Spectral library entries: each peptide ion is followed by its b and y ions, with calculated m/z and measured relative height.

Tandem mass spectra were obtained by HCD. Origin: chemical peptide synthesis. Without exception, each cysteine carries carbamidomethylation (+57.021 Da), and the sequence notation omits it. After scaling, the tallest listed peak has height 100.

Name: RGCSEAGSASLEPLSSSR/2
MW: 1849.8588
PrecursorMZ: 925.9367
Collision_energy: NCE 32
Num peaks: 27
175.119 29 y1
262.151 6 y2
349.183 6 y3
436.215 6 y4
482.201 3 b10^2
590.235 18 b5
603.264 3 b12^2
646.352 91 y6
661.272 3 b6
775.394 6 y7
805.326 3 b8
876.363 9 b9
888.479 6 y8
963.395 12 b10
975.511 9 y9
1046.548 6 y10
1076.479 15 b11
1190.601 12 y12
1205.521 100 b12
1261.638 21 y13
1390.681 3 y14
1415.658 6 b14
1477.713 3 y15
1502.690 6 b15
1589.722 3 b16
1676.754 9 b17
1694.765 21 y17

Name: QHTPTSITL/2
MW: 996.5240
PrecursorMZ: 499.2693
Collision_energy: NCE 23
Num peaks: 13
132.102 23 y1
233.150 100 y2
266.125 3 b2
326.656 2 b6^2
346.234 3 y3
367.172 7 b3
383.198 11 b7^2
433.722 35 b8^2
565.273 3 b5
631.366 2 y6
652.305 16 b6
765.389 74 b7
866.437 22 b8

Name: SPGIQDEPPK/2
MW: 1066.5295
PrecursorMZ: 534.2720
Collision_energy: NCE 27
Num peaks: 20
147.113 3 y1
185.092 23 b2
242.114 25 b3
244.166 14 y2
341.218 63 y3
355.198 18 b4
357.177 5 y6^2
413.719 1 y7^2
442.230 3 y8^2
470.261 20 y4
483.256 5 b5
490.756 100 y9^2
585.288 12 y5
598.283 13 b6
713.346 40 y6
727.326 17 b7
824.378 3 b8
826.430 7 y7
883.452 34 y8
980.505 2 y9

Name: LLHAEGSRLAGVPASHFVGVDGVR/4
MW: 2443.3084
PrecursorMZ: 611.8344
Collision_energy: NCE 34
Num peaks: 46
175.119 19 y1
227.175 6 b2
331.209 69 y3
364.234 32 b3
432.738 2 b8^2
435.271 7 b4
446.236 6 y4
447.242 2 y13^3
493.264 16 y9^2
524.799 2 b10^2
527.623 3 y16^3
532.958 10 b16^3
536.780 6 y10^2
545.304 10 y5
553.309 13 b11^2
581.981 5 b17^3
602.326 97 y6
602.844 28 b12^2
608.667 1 y18^3
615.004 3 b18^3
620.825 18 y12^2
621.336 14 b6
627.674 6 y19^3
634.011 2 b19^3
651.370 4 b13^2
670.359 2 y13^2
670.689 11 y20^3
686.888 14 b14^2
694.368 27 y21^3
701.394 100 y7
705.376 2 b21^3
730.404 14 b15^2
734.389 6 y15^2
740.054 24 y22^3
790.931 2 y16^2
848.462 69 y8
941.008 2 y19^2
950.513 5 b19^2
985.521 5 y9
1005.529 4 y20^2
1041.048 3 y21^2
1048.590 2 b10
1072.553 6 y10
1105.611 2 b11
1204.680 12 b12
1240.643 4 y12

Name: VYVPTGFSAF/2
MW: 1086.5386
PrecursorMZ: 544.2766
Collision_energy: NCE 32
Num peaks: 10
166.086 100 y1
237.123 21 y2
263.139 71 b2
324.155 3 y3
362.207 8 b3
617.329 10 b6
726.346 22 y7
764.398 5 b7
825.414 2 y8
851.430 3 b8

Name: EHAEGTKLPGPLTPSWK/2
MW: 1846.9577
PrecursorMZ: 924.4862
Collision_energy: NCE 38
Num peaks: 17
147.113 15 y1
267.109 70 b2
333.192 34 y2
338.146 50 b3
420.224 19 y3
467.188 18 b4
517.277 100 y4
524.210 9 b5
618.325 14 y5
625.258 14 b6
753.353 5 b7
828.461 9 y7
866.437 15 b8
885.483 9 y8
982.536 55 y9
1095.620 7 y10
1381.784 4 y13

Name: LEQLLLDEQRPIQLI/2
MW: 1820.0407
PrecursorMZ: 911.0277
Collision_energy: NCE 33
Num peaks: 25
132.102 5 y1
243.134 28 b2
245.186 7 y2
371.193 100 b3
373.245 5 y3
484.277 42 b4
486.329 2 y4
583.381 9 y5
597.361 19 b5
619.841 2 b10^2
668.367 1 b11^2
710.445 4 b6
739.482 16 y6
788.938 1 b13^2
825.472 1 b7
954.514 1 b8
996.584 30 y8
1111.611 66 y9
1224.695 75 y10
1238.674 14 b10
1337.779 44 y11
1448.811 6 b12
1450.863 16 y12
1576.869 3 b13
1578.921 3 y13

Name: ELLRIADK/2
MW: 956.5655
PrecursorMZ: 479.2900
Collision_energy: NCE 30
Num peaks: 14
147.113 71 y1
243.134 16 b2
262.140 38 y2
333.177 13 y3
358.227 7 y6^2
414.769 28 y7^2
446.261 12 y4
512.319 15 b4
602.362 18 y5
625.403 9 b5
696.440 28 b6
715.446 63 y6
811.467 100 b7
828.530 11 y7

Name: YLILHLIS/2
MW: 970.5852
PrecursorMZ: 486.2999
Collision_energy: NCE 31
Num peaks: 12
106.050 19 y1
110.071 39 imm(H)
219.134 18 y2
277.155 100 b2
320.694 23 b5^2
390.239 16 b3
469.277 61 y4
582.361 21 y5
640.382 97 b5
695.445 59 y6
753.466 68 b6
808.529 20 y7

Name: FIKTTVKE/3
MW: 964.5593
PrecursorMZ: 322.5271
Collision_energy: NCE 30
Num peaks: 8
148.060 36 y1
276.155 100 y2
353.211 29 y6^2
375.224 27 y3
409.753 8 y7^2
476.271 19 y4
577.319 59 y5
705.414 32 y6

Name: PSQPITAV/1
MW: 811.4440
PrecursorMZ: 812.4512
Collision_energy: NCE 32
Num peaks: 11
118.086 2 y1
185.092 8 b2
189.123 3 y2
290.171 30 y3
313.151 99 b3
403.255 5 y4
410.203 44 b4
500.308 100 y5
523.287 35 b5
624.335 11 b6
628.366 5 y6

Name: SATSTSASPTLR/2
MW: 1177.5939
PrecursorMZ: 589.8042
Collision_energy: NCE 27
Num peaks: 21
159.076 29 b2
175.119 5 y1
260.124 33 b3
288.203 1 y2
347.156 8 b4
389.251 2 y3
416.730 9 y8^2
448.204 6 b5
460.246 2 y9^2
486.303 41 y4
510.770 14 y10^2
535.236 4 b6
546.288 1 y11^2
573.336 66 y5
606.273 2 b7
644.373 60 y6
693.305 2 b8
731.405 100 y7
832.452 61 y8
919.484 50 y9
1020.532 19 y10

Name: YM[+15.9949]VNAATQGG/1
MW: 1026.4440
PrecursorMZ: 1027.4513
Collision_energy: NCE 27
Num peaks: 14
261.119 15 y3
311.106 73 b2
362.167 24 y4
410.174 31 b3
433.204 7 y5
504.241 17 y6
524.217 40 b4
595.254 100 b5
618.284 20 y7
666.292 91 b6
717.353 18 y8
767.339 48 b7
895.398 42 b8
952.419 15 b9

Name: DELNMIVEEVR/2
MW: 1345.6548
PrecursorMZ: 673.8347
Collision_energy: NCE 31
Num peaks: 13
175.119 37 y1
245.077 56 b2
274.187 16 y2
358.161 12 b3
403.230 5 y3
472.204 11 b4
532.273 20 y4
603.244 14 b5
631.341 100 y5
744.425 51 y6
875.466 36 y7
989.508 48 y8
1102.593 11 y9